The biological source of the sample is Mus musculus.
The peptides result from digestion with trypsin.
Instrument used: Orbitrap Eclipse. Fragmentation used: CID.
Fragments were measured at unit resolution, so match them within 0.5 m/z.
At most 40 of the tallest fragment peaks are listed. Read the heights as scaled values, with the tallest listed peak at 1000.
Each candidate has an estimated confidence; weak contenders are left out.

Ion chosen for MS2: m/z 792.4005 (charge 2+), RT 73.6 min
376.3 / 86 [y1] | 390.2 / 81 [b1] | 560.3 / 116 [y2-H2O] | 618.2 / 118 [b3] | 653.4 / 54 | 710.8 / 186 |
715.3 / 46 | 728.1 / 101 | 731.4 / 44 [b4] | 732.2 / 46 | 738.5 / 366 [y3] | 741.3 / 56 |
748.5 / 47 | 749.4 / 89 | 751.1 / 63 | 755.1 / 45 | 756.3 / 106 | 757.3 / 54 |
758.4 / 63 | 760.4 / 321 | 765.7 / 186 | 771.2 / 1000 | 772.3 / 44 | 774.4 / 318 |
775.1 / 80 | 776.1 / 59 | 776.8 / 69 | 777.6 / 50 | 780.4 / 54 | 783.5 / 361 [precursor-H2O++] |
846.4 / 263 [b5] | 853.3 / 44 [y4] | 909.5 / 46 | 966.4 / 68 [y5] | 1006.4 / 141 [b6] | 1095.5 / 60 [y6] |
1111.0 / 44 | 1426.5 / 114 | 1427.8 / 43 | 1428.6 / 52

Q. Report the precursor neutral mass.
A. Evaluating 2 × (m/z − 1.00728) gives 1582.786 Da.

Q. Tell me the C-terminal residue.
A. Lysine, symbol K.

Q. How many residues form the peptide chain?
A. It has 8 residues.

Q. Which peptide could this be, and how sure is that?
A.
- (tmt)-C(cam)VELDC(cam)W(ox)K(tmt)	0.90

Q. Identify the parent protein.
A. 1-phosphatidylinositol 4,5-bisphosphate phosphodiesterase beta-1 (Plcb1, Q9Z1B3), residues 359 to 366 (other genes whose proteins hold it: 2).